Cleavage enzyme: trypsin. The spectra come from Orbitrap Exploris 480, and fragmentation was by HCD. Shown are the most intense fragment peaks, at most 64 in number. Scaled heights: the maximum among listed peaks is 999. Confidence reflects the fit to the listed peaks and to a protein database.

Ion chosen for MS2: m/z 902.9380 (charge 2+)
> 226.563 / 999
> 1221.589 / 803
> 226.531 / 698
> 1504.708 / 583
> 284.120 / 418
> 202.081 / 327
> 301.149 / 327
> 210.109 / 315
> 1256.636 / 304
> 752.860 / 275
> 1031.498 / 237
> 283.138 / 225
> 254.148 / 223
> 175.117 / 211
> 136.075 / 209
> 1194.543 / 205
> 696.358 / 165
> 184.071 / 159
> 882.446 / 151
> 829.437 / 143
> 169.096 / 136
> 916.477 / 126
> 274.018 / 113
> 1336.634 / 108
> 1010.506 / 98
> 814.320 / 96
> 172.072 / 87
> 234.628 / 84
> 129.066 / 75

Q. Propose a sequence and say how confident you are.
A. NSVPADPNGAWYTSGIR
Confidence: near certain
Not ruled out: none

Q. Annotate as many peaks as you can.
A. 175.117 = y1 | 696.358 = y6 | 882.446 = y7 | 1010.506 = y9 | 1221.589 = y11 | 1336.634 = y12 | 1504.708 = y14 | 752.860 = y14 2+ | 202.081 = b2 | 301.149 = b3 | 184.071 = b2-H2O | 283.138 = b3-H2O | 284.120 = b3-NH3 | 129.066 = int. GA | 169.096 = int. PA | 172.072 = int. NG | 136.075 = Imm-Y